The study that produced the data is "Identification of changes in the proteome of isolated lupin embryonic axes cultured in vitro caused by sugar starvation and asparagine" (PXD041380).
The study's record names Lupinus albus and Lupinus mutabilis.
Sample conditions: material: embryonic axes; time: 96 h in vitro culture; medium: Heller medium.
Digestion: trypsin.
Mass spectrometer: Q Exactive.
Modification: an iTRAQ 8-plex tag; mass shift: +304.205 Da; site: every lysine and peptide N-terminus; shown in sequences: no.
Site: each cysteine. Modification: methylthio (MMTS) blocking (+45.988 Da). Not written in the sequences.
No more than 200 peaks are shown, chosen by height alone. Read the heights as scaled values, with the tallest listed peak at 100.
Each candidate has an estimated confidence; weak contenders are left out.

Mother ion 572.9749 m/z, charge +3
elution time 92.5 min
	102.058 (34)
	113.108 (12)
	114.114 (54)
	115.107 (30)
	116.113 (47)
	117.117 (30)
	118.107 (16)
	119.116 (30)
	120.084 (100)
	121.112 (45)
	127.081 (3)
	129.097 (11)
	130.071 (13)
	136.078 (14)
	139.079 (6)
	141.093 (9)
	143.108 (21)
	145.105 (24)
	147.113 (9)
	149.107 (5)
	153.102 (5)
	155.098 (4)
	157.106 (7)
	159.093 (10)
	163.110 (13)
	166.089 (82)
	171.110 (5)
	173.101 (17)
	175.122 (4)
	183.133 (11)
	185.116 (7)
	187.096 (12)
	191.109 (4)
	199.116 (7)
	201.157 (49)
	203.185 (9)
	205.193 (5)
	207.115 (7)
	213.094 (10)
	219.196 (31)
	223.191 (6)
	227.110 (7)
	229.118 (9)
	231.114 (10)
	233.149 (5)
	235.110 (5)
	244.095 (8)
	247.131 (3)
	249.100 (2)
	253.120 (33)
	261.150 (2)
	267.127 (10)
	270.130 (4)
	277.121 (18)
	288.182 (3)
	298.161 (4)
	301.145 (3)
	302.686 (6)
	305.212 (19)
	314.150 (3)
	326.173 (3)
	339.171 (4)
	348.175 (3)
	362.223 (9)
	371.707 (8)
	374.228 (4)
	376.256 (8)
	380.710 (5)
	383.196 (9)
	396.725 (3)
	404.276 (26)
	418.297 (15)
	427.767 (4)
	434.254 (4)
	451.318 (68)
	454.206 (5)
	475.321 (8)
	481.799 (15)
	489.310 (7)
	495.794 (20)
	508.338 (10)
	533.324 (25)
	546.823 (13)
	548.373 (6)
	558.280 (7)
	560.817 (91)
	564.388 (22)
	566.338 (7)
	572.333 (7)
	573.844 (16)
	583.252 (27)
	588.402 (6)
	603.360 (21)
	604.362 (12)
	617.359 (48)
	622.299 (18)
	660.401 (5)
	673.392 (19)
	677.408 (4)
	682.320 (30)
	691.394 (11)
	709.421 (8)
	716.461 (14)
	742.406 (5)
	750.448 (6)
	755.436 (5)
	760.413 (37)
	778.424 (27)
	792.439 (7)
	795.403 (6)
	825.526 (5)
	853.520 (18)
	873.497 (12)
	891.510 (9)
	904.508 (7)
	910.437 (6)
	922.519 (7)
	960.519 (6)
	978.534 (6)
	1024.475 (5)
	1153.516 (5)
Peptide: CEVIDGGELK
Confidence in the match: 0.90
Formula: C59[13C]14H125N17[15N]2O23S2
Theoretical neutral mass: 1715.9048 Da
Mass error: -1.1 ppm
Bond coverage: 8 of 9
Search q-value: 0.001
Measured neutral mass: 1715.903 Da
Residues whose order the peaks leave open: none
Annotated peaks: 451.318 [y1+], 922.519 [y6+], 454.206 [b1+], 583.252 [b2+], 682.320 [b3+], 795.403 [b4+], 910.437 [b5+], 1024.475 [b7+], 1153.516 [b8+], 904.508 [y6-H2O+], 305.212 [cleaved tag], 113.108 [reporter ion], 114.114 [reporter ion], 115.107 [reporter ion], 116.113 [reporter ion], 117.117 [reporter ion], 118.107 [reporter ion], 119.116 [reporter ion], 121.112 [reporter ion]